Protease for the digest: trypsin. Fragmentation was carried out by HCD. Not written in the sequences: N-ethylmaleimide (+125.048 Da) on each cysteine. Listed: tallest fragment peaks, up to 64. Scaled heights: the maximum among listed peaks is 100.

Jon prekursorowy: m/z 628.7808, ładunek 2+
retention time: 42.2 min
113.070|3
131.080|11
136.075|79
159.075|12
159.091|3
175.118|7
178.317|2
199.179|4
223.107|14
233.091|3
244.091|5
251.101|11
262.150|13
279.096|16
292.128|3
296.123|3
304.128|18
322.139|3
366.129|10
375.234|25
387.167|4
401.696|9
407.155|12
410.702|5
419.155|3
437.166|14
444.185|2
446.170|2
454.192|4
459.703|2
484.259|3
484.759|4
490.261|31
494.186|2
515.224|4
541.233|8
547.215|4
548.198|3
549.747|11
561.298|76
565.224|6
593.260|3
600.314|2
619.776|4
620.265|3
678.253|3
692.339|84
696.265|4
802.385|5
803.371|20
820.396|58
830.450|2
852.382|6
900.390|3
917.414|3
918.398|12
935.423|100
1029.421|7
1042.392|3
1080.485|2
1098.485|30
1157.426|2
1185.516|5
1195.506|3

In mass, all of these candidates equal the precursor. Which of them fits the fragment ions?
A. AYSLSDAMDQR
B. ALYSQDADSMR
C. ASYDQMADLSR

C (ASYDQMADLSR). Matches among the b and y ions: 5 for A, 3 for B and 18 for C.

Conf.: 0.99
Annotation: 175.118 y1 | 262.150 y2 | 375.234 y3 | 490.261 y4 | 561.298 y5 | 692.339 y6 | 820.396 y7 | 410.702 y7²⁺ | 935.423 y8 | 1098.485 y9 | 549.747 y9²⁺ | 1185.516 y10 | 593.260 y10²⁺ | 159.075 b2 | 322.139 b3 | 437.166 b4 | 565.224 b5 | 696.265 b6 | 802.385 y7-H2O | 803.371 y7-NH3 | 401.696 y7-H2O²⁺ | 917.414 y8-H2O | 918.398 y8-NH3 | 459.703 y8-NH3²⁺ | 1080.485 y9-H2O | 541.233 y9-NH3²⁺ | 304.128 b3-H2O | 419.155 b4-H2O | 547.215 b5-H2O | 548.198 b5-NH3 | 678.253 b6-H2O | 131.080 a2 | 619.776 p-H2O²⁺ | 620.265 p-NH3²⁺ | 223.107 internal SY-CO | 233.091 internal SY-H2O | 244.091 internal DQ | 251.101 internal SY | 279.096 internal YD | 366.129 internal SYD | 407.155 internal YDQ | 446.170 internal DQMA | 494.186 internal SYDQ | 136.075 immonium Y